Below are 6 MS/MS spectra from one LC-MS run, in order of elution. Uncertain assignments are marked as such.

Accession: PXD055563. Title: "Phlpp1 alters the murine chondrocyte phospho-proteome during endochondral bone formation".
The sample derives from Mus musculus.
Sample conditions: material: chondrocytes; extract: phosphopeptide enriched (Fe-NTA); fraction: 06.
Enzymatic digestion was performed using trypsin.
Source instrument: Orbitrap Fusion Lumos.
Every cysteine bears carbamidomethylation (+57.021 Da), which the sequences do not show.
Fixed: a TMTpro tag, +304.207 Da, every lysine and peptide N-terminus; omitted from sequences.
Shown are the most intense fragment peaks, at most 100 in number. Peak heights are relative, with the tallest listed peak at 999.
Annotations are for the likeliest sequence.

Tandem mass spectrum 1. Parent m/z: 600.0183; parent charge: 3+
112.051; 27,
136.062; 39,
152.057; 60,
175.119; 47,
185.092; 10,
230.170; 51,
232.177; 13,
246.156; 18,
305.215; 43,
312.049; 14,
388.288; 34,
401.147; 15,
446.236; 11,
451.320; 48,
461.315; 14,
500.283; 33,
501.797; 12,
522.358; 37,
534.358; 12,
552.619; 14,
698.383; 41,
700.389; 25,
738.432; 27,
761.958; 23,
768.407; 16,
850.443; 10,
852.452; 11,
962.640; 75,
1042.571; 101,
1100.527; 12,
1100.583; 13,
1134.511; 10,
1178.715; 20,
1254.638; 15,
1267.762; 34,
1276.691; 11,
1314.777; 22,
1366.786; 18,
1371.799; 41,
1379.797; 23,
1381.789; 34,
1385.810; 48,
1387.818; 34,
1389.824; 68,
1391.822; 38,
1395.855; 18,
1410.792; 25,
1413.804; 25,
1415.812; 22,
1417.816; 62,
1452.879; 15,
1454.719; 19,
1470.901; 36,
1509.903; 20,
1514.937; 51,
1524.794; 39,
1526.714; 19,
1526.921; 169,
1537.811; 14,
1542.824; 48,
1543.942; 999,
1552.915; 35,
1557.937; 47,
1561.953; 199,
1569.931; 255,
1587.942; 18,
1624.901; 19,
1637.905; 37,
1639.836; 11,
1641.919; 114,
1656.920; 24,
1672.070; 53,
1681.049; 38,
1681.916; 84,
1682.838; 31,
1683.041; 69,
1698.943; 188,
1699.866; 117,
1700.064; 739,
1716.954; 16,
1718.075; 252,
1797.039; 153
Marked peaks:
  451.320 y1 +K
  522.358 y2 +A
  738.432 y4 +SE
  461.315 b1 +R
  1276.691 b5
  962.640 b3-98
  1178.715 b5-98
  305.215 intact tag
Peptide: RKS(ph)SEAK
Match confidence: probable, 90%
Mass error: -0.0 ppm; Matched intensity: 5%; Protein: FACT complex subunit SSRP1 (Ssrp1, Q08943); Residues: 533-539; Order not shown by the fragments: K2-S3, S4-E5

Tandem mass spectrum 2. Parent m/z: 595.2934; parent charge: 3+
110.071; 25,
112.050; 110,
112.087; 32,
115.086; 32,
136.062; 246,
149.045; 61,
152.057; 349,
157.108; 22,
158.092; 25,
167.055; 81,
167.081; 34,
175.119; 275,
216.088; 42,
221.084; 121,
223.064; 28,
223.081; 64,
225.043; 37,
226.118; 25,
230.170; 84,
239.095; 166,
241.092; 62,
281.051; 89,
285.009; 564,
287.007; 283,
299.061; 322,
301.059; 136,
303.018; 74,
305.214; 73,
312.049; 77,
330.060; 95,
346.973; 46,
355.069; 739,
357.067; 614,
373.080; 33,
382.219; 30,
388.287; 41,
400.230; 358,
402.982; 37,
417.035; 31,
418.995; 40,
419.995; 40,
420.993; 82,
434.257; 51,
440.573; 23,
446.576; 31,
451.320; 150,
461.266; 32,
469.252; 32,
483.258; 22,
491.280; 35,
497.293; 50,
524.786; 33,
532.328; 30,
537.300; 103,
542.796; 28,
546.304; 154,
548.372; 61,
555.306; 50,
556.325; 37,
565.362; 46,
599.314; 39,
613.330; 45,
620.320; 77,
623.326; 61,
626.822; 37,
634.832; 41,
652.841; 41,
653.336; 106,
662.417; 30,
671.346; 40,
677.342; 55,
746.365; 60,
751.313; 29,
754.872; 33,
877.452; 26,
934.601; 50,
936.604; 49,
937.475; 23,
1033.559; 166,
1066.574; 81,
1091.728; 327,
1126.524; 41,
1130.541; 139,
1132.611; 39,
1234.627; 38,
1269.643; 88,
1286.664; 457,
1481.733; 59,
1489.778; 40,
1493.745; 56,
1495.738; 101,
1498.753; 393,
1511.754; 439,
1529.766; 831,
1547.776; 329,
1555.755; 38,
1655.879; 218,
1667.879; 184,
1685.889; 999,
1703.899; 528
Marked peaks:
  175.119 y1 +R
  400.230 y3 +PQ
  751.313 y6 +PSS(ph)
  434.257 b1 +E
  491.280 b2 +G
  620.320 b3 +E
  677.342 b4 +G
  877.452 b6 +SL
  1033.559 b7 +R
  157.108 y1-18
  158.092 y1-17
  382.219 y3-18
  469.252 y4-98
  653.336 y6-98
  1066.574 y10-98
  626.822 y12-98^2
  746.365 b5-18
  1286.664 b10-98
  112.087 R-17 immonium
  305.214 intact tag
Peptide: EGEGSLRPSS(ph)PQR
Match confidence: probable, 95%
Mass error: -0.1 ppm; Matched intensity: 15%; Protein: Probable ATP-dependent RNA helicase DDX59 (Ddx59, Q9DBN9); Residues: 141-153; Order not shown by the fragments: S5-L6, P8-S10, P11-Q12

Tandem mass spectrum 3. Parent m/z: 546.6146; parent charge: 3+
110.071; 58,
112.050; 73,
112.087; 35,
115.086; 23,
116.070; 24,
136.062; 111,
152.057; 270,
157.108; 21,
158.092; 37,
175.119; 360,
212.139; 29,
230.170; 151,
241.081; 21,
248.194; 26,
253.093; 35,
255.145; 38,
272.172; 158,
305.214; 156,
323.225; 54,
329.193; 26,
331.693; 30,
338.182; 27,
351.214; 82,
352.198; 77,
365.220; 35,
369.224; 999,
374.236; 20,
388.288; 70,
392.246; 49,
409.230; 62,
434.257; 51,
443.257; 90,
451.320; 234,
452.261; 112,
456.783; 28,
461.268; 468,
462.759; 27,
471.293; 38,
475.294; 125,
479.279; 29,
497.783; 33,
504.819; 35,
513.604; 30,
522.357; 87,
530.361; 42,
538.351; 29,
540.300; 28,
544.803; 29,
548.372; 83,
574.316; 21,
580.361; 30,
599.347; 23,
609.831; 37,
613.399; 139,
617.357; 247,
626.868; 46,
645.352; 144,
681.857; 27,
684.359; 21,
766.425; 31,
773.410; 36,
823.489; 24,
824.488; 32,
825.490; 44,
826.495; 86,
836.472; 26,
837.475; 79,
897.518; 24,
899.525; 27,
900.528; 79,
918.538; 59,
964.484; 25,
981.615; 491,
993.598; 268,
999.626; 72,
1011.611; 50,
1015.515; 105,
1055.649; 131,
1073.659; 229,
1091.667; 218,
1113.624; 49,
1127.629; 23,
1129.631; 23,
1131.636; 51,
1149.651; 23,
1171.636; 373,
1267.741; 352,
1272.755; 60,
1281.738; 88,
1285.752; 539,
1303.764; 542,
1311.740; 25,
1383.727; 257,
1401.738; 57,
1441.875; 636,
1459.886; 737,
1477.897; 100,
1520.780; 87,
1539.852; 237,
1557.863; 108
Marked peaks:
  175.119 y1 +R
  272.172 y2 +P
  369.224 y3 +P
  540.300 y6^2 +PKT(ph)
  392.246 b1 +S
  544.803 b4^2 +S(ph)PK
  157.108 y1-18
  158.092 y1-17
  255.145 y2-17
  351.214 y3-18
  352.198 y3-17
  452.261 y4-98
  981.615 y6-98
  461.268 b2-98
  1171.636 b5-98
  112.087 R-17 immonium
  305.214 intact tag
Peptide: SS(ph)PKT(ph)PPR
Match confidence: confident, 99%
Mass error: -1.0 ppm; Matched intensity: 29%; Protein: GRB2-associated-binding protein 1 (Gab1, Q9QYY0); Residues: 500-507; Order not shown by the fragments: P3-K4

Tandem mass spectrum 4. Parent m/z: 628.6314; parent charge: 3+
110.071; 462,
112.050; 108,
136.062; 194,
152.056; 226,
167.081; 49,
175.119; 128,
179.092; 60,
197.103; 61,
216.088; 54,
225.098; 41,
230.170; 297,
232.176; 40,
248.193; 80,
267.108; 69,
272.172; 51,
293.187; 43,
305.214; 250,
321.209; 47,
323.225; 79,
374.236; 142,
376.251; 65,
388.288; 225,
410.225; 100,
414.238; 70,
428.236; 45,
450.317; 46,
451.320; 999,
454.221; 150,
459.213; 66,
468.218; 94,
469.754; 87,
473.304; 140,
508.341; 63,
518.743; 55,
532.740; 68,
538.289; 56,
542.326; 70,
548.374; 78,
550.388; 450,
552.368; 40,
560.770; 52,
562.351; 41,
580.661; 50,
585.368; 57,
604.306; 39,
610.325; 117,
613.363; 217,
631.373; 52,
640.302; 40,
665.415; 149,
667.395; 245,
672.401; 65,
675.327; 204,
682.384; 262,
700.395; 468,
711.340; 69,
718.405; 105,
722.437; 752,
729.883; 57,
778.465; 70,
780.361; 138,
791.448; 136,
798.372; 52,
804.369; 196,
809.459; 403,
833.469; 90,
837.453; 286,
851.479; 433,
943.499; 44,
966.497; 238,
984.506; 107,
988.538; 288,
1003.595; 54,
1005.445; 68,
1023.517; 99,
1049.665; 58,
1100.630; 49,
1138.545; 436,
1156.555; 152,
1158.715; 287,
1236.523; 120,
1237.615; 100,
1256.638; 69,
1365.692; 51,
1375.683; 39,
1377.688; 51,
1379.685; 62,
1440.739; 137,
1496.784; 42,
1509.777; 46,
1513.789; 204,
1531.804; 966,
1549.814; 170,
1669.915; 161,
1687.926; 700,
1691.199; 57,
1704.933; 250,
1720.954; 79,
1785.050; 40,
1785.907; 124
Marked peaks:
  451.320 y1 +K
  550.388 y2 +V
  665.415 y3 +D
  722.437 y4 +G
  851.479 y5 +E
  988.538 y6 +H
  538.289 y7^2 +S
  833.469 y5-18
  473.304 b2-98
  640.302 b3-98
  711.340 b4-98
  798.372 b5-98
  468.218 b6-98^2
  532.740 b7-98^2
  1236.523 b9-98
  110.071 H immonium
  305.214 intact tag
Peptide: S(ph)VS(ph)ASHEGDVK
Match confidence: likely, 70%
Also possible: S(ph)VSAS(ph)HEGDVK - unlikely, 30%
Same sequence; the site is what is uncertain.
Protein: Delta(14)-sterol reductase LBR (Lbr, Q3U9G9); Residues: 101-111

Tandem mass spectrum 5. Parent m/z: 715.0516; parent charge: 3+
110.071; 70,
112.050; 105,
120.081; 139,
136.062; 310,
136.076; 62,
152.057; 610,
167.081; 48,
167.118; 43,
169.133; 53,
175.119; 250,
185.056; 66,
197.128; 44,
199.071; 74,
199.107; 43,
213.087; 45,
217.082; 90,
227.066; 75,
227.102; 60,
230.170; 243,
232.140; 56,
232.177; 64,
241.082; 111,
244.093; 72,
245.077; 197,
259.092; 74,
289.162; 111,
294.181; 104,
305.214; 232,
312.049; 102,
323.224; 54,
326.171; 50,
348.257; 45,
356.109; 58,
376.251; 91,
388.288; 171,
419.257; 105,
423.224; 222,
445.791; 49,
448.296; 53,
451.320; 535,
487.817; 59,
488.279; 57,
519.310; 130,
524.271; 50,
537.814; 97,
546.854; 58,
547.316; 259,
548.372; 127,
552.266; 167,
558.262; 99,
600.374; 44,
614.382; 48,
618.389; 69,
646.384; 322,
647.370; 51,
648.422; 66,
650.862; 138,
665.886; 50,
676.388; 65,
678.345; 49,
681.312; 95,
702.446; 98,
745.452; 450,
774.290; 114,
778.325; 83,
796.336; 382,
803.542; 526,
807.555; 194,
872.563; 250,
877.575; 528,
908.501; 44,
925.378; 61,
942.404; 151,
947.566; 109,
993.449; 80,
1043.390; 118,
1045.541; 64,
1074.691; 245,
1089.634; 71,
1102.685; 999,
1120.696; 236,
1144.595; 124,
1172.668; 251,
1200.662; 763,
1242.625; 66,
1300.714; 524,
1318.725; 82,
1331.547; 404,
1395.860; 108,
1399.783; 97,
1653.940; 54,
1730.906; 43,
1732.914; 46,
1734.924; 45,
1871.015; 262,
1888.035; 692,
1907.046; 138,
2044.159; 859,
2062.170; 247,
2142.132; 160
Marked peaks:
  175.119 y1 +R
  803.542 y4 +PVK
  419.257 b1 +N
  547.316 b2 +Q
  646.384 b3 +V
  745.452 b4 +V
  872.563 y5-98
  537.814 y7-98^2
  1300.714 y9-98
  650.862 y9-98^2
  1399.783 y10-98
  1242.625 b9-98
  618.389 a3
  326.171 int(VPE)
  305.214 intact tag
Peptide: NQVVPESDS(ph)PVKR
Match confidence: probable, 90%
Also possible: NQVVPES(ph)DSPVKR - unlikely, 10%
Same sequence; the site is what is uncertain.
Mass error: -0.1 ppm; Matched intensity: 20%; Protein: DNA ligase 1 (Lig1, P37913); Residues: 43-55; Order not shown by the fragments: P5-S9, P10-K12

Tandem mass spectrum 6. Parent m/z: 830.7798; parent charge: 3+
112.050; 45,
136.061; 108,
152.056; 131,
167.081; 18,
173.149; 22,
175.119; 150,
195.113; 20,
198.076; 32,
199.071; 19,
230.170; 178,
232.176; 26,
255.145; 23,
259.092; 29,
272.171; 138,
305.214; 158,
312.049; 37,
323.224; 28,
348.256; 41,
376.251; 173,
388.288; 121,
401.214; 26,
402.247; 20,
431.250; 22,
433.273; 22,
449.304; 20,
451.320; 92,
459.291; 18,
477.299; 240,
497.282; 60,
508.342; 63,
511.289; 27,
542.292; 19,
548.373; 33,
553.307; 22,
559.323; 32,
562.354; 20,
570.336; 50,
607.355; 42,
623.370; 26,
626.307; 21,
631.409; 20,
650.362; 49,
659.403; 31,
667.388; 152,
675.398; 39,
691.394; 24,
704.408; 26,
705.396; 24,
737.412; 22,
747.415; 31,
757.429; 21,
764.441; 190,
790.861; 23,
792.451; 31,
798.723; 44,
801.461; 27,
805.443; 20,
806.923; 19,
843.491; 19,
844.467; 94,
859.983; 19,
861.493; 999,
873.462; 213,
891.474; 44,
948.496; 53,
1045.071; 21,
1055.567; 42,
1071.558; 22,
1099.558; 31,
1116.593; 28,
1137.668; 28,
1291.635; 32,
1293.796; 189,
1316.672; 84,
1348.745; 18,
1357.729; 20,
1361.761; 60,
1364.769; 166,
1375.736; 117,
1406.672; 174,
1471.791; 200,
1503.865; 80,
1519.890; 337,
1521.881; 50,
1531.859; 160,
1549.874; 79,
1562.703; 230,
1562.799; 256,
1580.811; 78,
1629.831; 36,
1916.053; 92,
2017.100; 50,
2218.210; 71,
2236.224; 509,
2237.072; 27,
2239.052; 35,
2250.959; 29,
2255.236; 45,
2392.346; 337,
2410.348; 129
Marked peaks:
  175.119 y1 +R
  402.247 y3 +VQ
  570.336 y5 +PA
  667.388 y6 +P
  764.441 y7 +P
  861.493 y8 +P
  431.250 y8^2
  1293.796 y9 +K
  1519.890 y11 +PE
  376.251 b1 +A
  477.299 b2 +T
  675.398 b4 +PT
  1629.831 b9
  553.307 y5-17
  650.362 y6-17
  747.415 y7-17
  844.467 y8-17
  1916.053 y15-98
  2017.100 y16-98
  459.291 b2-18
  873.462 b6-98
  1099.558 b8-98
  1531.859 b9-98
  348.256 a1
  449.304 a2
  195.113 int(PP)
  559.323 int(PPPPAV)
  562.354 int(EK)
  659.403 int(PEK)
  305.214 intact tag
Peptide: ATPTES(ph)PEKPPPPAVQR
Match confidence: confident, 99%
Mass error: -0.0 ppm; Matched intensity: 43%; Protein: Uncharacterized protein C1orf198 homolog (Q8C3W1); Residues: 273-289; Order not shown by the fragments: P3-T4, E5-S6, P7-E8, P13-A14, V15-Q16